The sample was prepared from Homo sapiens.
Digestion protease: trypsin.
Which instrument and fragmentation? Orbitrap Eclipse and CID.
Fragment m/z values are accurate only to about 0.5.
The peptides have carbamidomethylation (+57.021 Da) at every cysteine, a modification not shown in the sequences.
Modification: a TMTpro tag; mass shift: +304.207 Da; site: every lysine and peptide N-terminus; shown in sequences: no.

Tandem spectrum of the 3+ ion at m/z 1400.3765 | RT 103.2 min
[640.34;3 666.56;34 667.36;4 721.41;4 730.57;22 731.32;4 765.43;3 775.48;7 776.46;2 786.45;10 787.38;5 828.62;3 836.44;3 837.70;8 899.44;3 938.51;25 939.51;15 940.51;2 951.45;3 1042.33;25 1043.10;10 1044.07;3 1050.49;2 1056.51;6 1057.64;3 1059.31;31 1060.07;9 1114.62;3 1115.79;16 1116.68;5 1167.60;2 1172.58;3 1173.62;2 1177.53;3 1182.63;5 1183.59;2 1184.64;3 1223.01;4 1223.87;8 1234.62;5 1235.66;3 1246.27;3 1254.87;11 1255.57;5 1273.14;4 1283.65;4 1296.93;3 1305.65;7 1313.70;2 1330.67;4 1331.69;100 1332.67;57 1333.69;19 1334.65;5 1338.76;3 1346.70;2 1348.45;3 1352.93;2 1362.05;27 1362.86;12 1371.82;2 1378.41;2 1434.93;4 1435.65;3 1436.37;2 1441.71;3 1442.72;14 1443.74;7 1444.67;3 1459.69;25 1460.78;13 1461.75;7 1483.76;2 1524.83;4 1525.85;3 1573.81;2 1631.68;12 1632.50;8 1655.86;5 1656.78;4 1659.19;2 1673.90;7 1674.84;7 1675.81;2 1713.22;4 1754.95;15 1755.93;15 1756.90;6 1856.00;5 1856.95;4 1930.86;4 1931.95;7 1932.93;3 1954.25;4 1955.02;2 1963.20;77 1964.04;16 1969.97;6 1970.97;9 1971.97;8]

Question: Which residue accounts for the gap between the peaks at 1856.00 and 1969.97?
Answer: The step is 113.97; asparagine (N) has residue mass 114.04 and matches it.

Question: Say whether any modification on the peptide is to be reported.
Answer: No, there is none to report.

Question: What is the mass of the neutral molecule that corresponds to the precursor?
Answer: Evaluating 3 × (m/z − 1.00728) gives 4198.108 Da.

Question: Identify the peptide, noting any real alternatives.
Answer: LGDNAYPFTLQMVTNLPCSVTLQPGPEDAGKPC, probability 99%

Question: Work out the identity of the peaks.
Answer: 1331.69: y10, 1332.67: y10 isotope, 666.56: y10 2+, 1059.31: y17 2+, 1362.05: b22-H2O 2+, 938.51: b6, 1042.33: b16 2+, 1459.69: y11, 730.57: y11 2+, 1115.79: y18 2+, 1754.95: b13, 1755.93: b13 isotope, 939.51: b6 isotope, 1442.72: y11-NH3, 1460.78: y11 isotope, 1631.68: y27 2+, 1254.87: b20-H2O 2+, 1970.97: b15 isotope, 837.70: y13 2+, 1673.90: y13, 1674.84: y13 isotope, 1443.74: y11-NH3 isotope, 775.48: b5, 1969.97: b15, 1856.00: b14, 1234.62: y9, 1182.63: b8, 1524.83: b11, 1856.95: b14 isotope, 1283.65: b9, 1235.66: y9 isotope, 951.45: y6, 836.44: y5, 1441.71: y11-H2O, 1525.85: b11 isotope, 765.43: y4, 1177.53: y8, 1172.58: y19 2+, 776.46: b5 isotope, 1183.59: b8 isotope, 1313.70: y10-H2O

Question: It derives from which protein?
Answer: Arrestin-C (ARR3, P36575), residues 105 to 137.

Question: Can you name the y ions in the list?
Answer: y4, y5, y6, y8, y9, y10, y11, y13, y17, y18, y19 and y27.